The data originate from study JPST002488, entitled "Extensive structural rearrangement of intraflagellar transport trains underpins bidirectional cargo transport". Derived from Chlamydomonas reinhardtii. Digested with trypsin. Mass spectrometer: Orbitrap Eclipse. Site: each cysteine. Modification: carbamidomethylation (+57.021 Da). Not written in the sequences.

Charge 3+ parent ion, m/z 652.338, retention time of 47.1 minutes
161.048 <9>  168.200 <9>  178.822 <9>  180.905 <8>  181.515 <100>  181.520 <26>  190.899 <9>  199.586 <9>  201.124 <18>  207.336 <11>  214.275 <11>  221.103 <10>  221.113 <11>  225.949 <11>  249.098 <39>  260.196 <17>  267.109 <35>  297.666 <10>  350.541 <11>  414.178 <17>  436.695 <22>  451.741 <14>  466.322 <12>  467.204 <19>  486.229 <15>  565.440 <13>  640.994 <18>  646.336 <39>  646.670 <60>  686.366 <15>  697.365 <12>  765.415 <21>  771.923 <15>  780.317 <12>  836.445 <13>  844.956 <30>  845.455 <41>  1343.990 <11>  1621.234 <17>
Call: EHFAVLIENHFTGAELK
P(correct): 90%
Could also be: none close
PTMs: none
Formula: C90H135N23O26
Intensity explained: 48%
Bond coverage: 7 of 16
Taxon: Chlamydomonas reinhardtii
Observed mass: 1953.992 Da
Annotation: 249.10 b2-H2O | 260.20 y2 | 267.11 b2 | 414.18 b3 | 451.74 y8^2 | 467.20 b4-H2O | 646.34 precursor-H2O^3 | 646.67 precursor-NH3^3 | 686.37 y12^2 | 697.37 b6 | 765.42 y7 | 836.45 y15-NH3^2 | 844.96 y15^2 | 845.46 y15^2 iso1